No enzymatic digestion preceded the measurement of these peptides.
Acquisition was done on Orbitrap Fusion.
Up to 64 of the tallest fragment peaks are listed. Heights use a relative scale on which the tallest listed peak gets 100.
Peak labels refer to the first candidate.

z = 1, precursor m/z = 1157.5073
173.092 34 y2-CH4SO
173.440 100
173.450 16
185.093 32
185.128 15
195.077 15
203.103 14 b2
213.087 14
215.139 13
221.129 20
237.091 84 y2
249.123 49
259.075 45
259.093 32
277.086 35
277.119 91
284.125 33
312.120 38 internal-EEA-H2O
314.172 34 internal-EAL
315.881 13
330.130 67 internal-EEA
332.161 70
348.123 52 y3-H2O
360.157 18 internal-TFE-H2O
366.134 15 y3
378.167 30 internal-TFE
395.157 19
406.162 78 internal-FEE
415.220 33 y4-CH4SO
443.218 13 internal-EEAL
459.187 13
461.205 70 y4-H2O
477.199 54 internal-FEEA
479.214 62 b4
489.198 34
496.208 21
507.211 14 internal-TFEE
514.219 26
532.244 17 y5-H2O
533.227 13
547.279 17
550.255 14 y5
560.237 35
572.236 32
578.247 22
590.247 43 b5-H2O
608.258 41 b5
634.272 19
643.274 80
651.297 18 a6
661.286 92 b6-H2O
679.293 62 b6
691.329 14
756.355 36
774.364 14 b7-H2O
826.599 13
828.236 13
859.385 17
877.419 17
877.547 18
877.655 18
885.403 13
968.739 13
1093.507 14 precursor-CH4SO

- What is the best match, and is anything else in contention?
  TTFEEALEM(ox)A, 99%

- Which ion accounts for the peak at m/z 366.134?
  It is y3 at m/z 366.134: the last 3 residues (EMA), charge 1+.

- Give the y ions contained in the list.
  y2, y3 and y5.